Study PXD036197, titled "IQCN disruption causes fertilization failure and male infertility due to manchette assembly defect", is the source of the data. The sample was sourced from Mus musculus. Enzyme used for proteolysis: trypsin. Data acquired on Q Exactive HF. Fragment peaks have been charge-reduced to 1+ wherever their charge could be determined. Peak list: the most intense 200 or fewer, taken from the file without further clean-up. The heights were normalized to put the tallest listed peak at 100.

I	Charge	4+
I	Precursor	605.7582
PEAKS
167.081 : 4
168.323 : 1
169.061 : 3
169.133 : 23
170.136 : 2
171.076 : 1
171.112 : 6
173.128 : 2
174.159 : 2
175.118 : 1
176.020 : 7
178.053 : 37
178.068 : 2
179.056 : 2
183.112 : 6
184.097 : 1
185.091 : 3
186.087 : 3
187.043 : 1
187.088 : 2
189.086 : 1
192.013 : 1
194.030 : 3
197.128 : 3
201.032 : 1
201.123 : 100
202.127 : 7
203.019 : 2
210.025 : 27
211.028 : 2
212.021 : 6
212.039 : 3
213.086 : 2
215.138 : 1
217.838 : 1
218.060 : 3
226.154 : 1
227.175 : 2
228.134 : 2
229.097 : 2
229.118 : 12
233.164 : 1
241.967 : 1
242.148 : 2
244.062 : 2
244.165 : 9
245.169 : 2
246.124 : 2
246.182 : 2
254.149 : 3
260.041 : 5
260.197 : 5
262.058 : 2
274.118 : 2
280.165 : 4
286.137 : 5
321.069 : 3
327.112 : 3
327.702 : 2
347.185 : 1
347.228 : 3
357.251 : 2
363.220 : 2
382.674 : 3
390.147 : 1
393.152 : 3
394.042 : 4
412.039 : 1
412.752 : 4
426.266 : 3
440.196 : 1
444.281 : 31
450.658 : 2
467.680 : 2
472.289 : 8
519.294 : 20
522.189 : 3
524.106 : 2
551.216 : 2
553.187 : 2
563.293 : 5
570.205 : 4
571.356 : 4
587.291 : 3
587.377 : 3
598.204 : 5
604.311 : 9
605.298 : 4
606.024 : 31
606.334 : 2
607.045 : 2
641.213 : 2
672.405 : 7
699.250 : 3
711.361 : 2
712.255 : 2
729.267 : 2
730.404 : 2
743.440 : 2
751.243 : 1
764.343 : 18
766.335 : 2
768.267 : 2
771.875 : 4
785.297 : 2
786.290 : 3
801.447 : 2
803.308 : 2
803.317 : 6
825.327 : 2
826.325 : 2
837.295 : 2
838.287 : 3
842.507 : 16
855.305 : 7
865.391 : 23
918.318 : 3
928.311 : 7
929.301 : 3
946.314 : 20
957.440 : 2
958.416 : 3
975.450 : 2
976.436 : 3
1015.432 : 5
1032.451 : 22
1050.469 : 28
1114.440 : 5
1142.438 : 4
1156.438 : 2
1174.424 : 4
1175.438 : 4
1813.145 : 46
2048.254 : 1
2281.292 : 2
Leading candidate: DIGC[+57.0215]DQHTSC[+57.0215]PVGQTC[+57.0215]C[+57.0215]PSLK
Reliability: 0.99
PTMs: carbamidomethylation on C4, carbamidomethylation on C10, carbamidomethylation on C16 and carbamidomethylation on C17
Elemental formula: C95H154N30O36S4
Error: +0.5 ppm
Backbone bonds with an ion: 9 of 20
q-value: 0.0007
From protein: Progranulin (Grn, P28798)
Protein's organism: Mus musculus
Measured neutral mass: 2419.004 Da
Specificity: one end was not made by the enzyme
Residues the ladder does not order: D1-I2, C4-C10, P11-V12, G13-Q14, L20-K21
Peaks accounted for: {"201.12": "a2", "202.13": "a2 13C", "229.12": "b2", "254.15": "int. PVG", "260.20": "y2", "286.14": "b3", "347.23": "y3", "382.67": "y6 2+", "426.27": "y4-H2O", "444.28": "y4", "587.29": "y5-NH3", "764.34": "y6", "865.39": "y7", "1032.45": "y9-H2O", "1050.47": "y9", "1174.42": "b10"}